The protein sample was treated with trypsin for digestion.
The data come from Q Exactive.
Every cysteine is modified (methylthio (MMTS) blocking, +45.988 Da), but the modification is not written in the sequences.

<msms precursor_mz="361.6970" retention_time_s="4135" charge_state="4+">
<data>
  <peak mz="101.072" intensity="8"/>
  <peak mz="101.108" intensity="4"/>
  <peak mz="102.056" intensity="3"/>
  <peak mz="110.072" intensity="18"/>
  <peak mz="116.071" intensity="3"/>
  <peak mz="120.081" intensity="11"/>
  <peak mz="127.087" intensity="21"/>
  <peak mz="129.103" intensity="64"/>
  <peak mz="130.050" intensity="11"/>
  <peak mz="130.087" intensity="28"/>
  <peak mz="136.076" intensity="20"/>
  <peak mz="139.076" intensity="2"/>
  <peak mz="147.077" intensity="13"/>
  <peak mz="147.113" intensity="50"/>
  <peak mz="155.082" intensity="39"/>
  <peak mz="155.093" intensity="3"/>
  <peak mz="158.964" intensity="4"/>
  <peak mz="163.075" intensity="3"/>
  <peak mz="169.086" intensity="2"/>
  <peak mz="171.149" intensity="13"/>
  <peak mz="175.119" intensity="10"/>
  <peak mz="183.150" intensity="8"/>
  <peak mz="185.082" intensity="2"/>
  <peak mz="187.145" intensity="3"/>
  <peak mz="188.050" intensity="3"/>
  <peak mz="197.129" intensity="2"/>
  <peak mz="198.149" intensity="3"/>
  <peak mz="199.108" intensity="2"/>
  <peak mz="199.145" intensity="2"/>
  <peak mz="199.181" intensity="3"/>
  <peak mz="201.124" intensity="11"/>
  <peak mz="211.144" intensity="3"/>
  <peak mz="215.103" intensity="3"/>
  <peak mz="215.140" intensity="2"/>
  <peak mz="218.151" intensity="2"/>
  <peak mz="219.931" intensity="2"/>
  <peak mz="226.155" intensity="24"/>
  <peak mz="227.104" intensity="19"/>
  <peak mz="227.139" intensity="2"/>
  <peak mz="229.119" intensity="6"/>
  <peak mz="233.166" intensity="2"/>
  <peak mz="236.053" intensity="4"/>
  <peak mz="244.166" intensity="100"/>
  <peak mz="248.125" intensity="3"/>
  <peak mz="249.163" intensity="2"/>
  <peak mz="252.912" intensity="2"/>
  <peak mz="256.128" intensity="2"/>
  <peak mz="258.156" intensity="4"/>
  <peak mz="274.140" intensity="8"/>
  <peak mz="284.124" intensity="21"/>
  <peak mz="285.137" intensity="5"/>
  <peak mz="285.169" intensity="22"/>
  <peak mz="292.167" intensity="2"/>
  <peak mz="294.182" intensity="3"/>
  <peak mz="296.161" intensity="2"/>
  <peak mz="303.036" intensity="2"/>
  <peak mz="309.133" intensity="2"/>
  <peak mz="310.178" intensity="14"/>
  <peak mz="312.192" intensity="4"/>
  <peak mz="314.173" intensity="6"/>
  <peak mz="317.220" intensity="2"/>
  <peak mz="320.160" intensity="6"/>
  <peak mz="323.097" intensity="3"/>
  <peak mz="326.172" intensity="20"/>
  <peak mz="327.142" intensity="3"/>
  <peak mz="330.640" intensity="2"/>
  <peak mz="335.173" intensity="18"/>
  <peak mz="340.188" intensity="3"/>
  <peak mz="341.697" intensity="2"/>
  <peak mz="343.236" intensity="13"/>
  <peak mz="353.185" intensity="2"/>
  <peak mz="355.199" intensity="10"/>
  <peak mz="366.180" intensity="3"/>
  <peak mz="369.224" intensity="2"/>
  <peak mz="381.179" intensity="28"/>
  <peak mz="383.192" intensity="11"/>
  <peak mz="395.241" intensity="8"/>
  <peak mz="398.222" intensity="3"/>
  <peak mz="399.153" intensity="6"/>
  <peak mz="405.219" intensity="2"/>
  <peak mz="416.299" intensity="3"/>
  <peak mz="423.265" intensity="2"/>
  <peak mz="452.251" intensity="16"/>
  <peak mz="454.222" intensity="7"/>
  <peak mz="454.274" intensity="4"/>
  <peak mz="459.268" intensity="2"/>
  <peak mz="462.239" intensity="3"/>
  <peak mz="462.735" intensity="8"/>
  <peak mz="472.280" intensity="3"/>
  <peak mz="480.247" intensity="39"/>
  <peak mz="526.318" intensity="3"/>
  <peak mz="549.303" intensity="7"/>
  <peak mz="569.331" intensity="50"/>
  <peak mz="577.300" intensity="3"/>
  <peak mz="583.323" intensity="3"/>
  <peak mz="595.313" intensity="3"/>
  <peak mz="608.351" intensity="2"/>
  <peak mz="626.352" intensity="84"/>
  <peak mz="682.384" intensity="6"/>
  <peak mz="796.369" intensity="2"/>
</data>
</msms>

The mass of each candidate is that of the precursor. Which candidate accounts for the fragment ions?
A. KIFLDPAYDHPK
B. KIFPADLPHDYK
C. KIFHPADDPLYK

C

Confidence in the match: 0.98
Peak identities:
147.11,y1 +K
310.18,y2 +Y
423.27,y3 +L
526.32,b4
312.19,b5(2+) +P
405.22,b7(2+) +AD
462.74,b8(2+) +D
129.10,y1-H2O
130.09,y1-NH3
292.17,y2-H2O
147.08,y2-NH3(2+)
454.22,b8-NH3(2+)
101.11,a1
110.07,immonium H
120.08,immonium F
136.08,immonium Y